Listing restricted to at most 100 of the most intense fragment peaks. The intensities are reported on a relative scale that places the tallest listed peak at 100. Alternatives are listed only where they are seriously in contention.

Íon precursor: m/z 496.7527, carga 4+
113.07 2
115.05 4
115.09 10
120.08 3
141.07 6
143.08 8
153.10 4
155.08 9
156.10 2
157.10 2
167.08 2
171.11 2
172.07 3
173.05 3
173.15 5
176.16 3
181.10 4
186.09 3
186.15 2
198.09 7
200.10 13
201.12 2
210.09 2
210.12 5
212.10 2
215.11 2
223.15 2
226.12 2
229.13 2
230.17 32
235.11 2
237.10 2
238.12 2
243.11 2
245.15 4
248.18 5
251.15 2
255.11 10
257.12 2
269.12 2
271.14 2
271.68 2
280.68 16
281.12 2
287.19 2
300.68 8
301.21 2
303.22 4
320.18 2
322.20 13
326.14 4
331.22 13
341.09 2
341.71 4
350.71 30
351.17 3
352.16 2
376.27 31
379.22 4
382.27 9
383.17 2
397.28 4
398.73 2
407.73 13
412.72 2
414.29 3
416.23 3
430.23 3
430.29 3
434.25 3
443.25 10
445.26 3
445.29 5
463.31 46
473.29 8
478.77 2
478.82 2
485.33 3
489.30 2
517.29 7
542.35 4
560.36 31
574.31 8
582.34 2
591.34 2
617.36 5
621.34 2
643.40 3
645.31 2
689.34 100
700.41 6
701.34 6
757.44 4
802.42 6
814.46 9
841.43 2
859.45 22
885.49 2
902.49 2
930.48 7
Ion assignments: y1+ (376.27), y2+ (463.31), y3+ (560.36), y3++ (280.68), b1+ (331.22), b2+ (517.29), b3+ (574.31), b4+ (689.34), b5+ (802.42), b6+ (859.45), b7+ (930.48), y2-H2O+ (445.29), y2-H2O++ (223.15), y3-H2O+ (542.35), y3-H2O++ (271.68), y4-H3PO4+ (643.40), y4-H3PO4++ (322.20), y5-H3PO4+ (700.41), y5-H3PO4++ (350.71), y6-H3PO4+ (757.44), y6-H3PO4++ (379.22), y7-H3PO4+ (814.46), y7-H3PO4++ (407.73), y8-H3PO4+ (885.49), y8-H3PO4++ (443.25), y9-H3PO4++ (478.77), b6-H2O+ (841.43), a1+ (303.22), a2+ (489.30), a7+ (902.49), GG internal (115.05), AA-CO internal (115.09), AA internal (143.08), LG internal (171.11), GGG internal (172.07), GD internal (173.05), AGG internal (186.09), GAA internal (200.10), AGGG internal (243.11), AAGG internal (257.12), GAAA internal (271.14), intact tag (230.17)
Peptide call: (+229.16)-TWGDLGAAAGGGT(+79.97)PSK(+229.16)
Confidence in the match: very high, 99%
Elemental formula: C78[13C]8H137N20[15N]2O29P
Intensity explained: 72%
Cleavages seen: 10 of 15
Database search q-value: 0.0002
Protein: cAMP-dependent protein kinase type II-beta regulatory subunit (PRKAR2B, P31323)
Protein positions: 57-72
Precursor neutral mass: 1982.982 Da

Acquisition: The analysed material came from Homo sapiens. Digestion enzyme: trypsin. Measurements were performed with Q Exactive as the instrument.